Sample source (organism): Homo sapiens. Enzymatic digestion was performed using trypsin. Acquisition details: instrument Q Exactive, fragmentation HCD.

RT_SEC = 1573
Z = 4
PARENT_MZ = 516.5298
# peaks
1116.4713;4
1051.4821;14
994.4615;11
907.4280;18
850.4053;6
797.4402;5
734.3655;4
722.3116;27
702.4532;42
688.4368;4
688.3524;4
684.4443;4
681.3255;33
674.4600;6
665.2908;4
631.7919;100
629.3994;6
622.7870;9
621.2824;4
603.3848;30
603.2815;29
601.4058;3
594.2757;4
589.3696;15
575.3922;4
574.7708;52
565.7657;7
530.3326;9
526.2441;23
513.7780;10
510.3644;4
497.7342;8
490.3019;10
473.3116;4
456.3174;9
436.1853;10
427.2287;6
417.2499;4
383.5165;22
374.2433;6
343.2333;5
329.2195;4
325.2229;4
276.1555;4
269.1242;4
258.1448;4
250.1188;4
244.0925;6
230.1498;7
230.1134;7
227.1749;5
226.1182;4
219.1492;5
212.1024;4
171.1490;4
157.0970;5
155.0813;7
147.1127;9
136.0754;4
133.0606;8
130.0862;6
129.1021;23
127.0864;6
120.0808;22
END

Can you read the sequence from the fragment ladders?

Charge 4+ and m/z 516.5298 put the neutral mass of the precursor at 2062.090 Da.

y ions, from the C-terminus, starting at water plus a proton (19.018):
y1 147.1127: +128.0949 = K
y2 276.1555: +129.0428 = E
y3 436.1853: +160.0298 = C(+57.02)
y5 665.2908: +229.1055 = perhaps Q + T (order unknown)
y6 722.3116: +57.0208 = G
y7 850.4053: +128.0937 = K
y8 907.4280: +57.0227 = G
y9 994.4615: +87.0335 = S
y10 1051.4821: +57.0206 = G
Delta (MH+ - last y): 1011.62 = a stretch of undetermined residues

From the N-terminus, the b series, with one proton (1.007) as its origin:
b2 230.1498: +229.1425 = perhaps K + T (order unknown)
b3 343.2333: +113.0835 = L/I
b4 456.3174: +113.0841 = L/I
b5 603.3848: +147.0674 = F
b6 702.4532: +99.0684 = V

From b 702.4532, y 1051.4821 and the neutral mass: 310.17 = a stretch of undetermined residues

Result: [229.1425]LLFV[310.17]GSGKG[229.1055]C(+57.02)EK, incomplete where a mass is shown. Any L could be I.

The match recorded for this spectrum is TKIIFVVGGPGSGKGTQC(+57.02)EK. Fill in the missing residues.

229.1425 = TK (calculated 229.143)
310.17 = VGGP (calculated 310.164)
229.1055 = TQ (calculated 229.106)
The peptide's calculated mass is 2062.088 Da.

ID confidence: 99%
Annotation:
- 120.08: F immonium
- 127.09: internal-GP-CO
- 129.10: y1-H2O
- 130.09: y1-NH3
- 147.11: y1
- 155.08: internal-GP
- 157.10: internal-VG
- 212.10: internal-GGP
- 227.17: internal-II
- 230.11: internal-TQ
- 230.15: b2
- 258.14: y2-H2O
- 269.12: internal-GGPG
- 276.16: y2
- 325.22: b3-H2O
- 343.23: b3
- 374.24: internal-IIF
- 383.52: y11 3+
- 427.23: internal-PGSGK
- 436.19: y3
- 456.32: b4
- 473.31: internal-IIFV
- 497.73: y9 2+
- 526.24: y10 2+
- 565.77: y11-H2O 2+
- 574.77: y11 2+
- 575.39: a5
- 594.28: y12-H2O 2+
- 603.28: y12 2+
- 603.38: b5
- 622.79: y13-H2O 2+
- 631.79: y13 2+
- 665.29: y5
- 674.46: a6
- 681.33: y14 2+
- 684.44: b6-H2O
- 702.45: b6
- 722.31: y6
- 850.41: y7
- 907.43: y8
- 994.46: y9
- 1051.48: y10